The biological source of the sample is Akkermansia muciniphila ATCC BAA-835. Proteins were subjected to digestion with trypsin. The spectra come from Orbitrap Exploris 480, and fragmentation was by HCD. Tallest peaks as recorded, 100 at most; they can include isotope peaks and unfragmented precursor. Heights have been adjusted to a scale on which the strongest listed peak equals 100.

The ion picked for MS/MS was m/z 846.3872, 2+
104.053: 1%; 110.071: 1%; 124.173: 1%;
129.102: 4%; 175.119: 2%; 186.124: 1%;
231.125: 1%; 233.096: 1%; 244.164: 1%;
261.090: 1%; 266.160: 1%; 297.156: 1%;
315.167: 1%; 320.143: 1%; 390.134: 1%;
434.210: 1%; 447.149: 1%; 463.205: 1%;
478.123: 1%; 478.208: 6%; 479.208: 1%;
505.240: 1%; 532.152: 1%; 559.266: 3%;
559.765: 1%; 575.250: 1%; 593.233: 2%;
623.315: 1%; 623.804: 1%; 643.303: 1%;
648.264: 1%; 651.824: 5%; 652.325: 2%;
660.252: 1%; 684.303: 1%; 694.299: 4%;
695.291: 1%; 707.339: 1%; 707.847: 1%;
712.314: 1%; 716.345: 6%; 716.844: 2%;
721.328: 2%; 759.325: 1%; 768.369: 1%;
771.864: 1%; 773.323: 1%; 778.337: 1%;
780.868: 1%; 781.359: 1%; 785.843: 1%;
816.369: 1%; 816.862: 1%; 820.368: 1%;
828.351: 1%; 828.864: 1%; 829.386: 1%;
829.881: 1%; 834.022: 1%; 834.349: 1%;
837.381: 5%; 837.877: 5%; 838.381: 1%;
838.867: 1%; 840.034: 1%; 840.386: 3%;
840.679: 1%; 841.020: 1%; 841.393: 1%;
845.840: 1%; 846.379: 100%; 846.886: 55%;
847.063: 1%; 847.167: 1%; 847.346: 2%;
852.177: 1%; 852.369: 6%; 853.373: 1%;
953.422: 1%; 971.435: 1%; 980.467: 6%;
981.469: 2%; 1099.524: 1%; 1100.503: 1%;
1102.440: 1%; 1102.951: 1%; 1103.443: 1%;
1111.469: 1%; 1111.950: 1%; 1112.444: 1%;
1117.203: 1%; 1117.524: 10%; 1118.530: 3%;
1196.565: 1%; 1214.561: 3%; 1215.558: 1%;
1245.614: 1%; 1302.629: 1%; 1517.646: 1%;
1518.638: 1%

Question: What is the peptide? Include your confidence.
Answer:
1. MEEGKHKMKDACER - 0.99

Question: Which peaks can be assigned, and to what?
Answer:
* 1117.52 = y9
* 478.21 = y4
* 980.47 = y8
* 852.37 = y7
* 716.35 = y12 2+
* 651.82 = y11 2+
* 837.88 = prec-H2O 2+ isotope
* 837.38 = prec-H2O 2+
* 694.30 = b6-H2O
* 1214.56 = b10
* 559.27 = y9 2+
* 1118.53 = y9 isotope
* 721.33 = y6
* 716.84 = y12 2+ isotope
* 175.12 = y1
* 652.33 = y11 2+ isotope
* 593.23 = y5
* 981.47 = y8 isotope
* 575.25 = b5
* 261.09 = b2
* 780.87 = y13 2+
* 707.34 = y12-H2O 2+
* 853.37 = y7 isotope
* 390.13 = b3
* 838.38 = prec-H2O 2+ 2nd isotope
* 623.32 = y10 2+
* 315.17 = internal EGK
* 971.44 = b8
* 1099.52 = b9
* 266.16 = internal KH
* 186.12 = internal GK
* 297.16 = internal EGK-H2O
* 707.85 = y12-H2O 2+ isotope
* 1215.56 = b10 isotope
* 1517.65 = b13
* 1196.57 = b10-H2O
* 233.10 = a2
* 559.77 = y9 2+ isotope
* 712.31 = b6
* 1100.50 = y9-NH3
* 695.29 = b6-NH3
* 447.15 = b4
* 479.21 = y4 isotope
* 1302.63 = y11
* 953.42 = b8-H2O
* 834.35 = y7-H2O
* 104.05 = immonium M
* 1245.61 = y10
* 110.07 = immonium H
* 1518.64 = b13 isotope
* 759.33 = b13 2+
* 643.30 = b11 2+
* 771.86 = y13-H2O 2+

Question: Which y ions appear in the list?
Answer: y1, y4, y5, y6, y7, y8, y9, y10, y11, y12 and y13.

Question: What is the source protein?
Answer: Uncharacterized protein (Amuc_0883, B2UQI1), residues 23 to 36.

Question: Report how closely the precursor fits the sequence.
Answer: Against the calculated m/z of 846.3867, the error is +0.5 ppm.

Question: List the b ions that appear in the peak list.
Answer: b2, b3, b4, b5, b6, b8, b9, b10, b11 and b13.